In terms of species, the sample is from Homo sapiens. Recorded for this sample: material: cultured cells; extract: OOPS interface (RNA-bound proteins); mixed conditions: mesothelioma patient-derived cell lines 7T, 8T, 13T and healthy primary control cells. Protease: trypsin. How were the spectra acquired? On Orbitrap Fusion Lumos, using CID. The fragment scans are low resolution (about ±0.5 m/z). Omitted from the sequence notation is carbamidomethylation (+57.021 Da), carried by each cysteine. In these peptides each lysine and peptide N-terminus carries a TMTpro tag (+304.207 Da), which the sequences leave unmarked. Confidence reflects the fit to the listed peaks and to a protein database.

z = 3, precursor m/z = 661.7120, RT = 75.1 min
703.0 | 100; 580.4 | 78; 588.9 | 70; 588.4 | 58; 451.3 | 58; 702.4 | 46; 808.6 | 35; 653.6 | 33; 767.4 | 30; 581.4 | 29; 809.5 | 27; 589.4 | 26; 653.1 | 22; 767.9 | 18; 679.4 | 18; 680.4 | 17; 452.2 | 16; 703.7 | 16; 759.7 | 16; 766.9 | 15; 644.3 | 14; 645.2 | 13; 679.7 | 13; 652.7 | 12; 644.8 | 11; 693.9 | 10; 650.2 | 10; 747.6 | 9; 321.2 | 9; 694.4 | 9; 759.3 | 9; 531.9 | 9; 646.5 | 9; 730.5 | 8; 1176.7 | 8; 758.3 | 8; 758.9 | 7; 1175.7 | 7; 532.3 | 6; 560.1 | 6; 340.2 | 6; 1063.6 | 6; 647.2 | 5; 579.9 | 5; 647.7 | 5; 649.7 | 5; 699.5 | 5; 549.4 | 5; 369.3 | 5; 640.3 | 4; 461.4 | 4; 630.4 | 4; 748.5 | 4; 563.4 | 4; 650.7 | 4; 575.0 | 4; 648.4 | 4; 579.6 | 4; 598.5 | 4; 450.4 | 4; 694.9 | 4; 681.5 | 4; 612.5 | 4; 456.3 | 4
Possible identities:
1. AGM(ox)VQRVQNEVK (confidence 35%)
2. another sequence or form (confidence 65%)
Neutral mass: 1982.114 Da
Labelled peaks: [(451.3, "y1"), (452.2, "y1 iso1"), (461.4, "y5++"), (531.9, "b7++"), (580.4, "b3"), (581.4, "b3 iso1"), (588.9, "y7++"), (652.7, "b9++ or y8++"), (679.4, "y3 or b4"), (702.4, "y9++"), (1176.7, "y7")]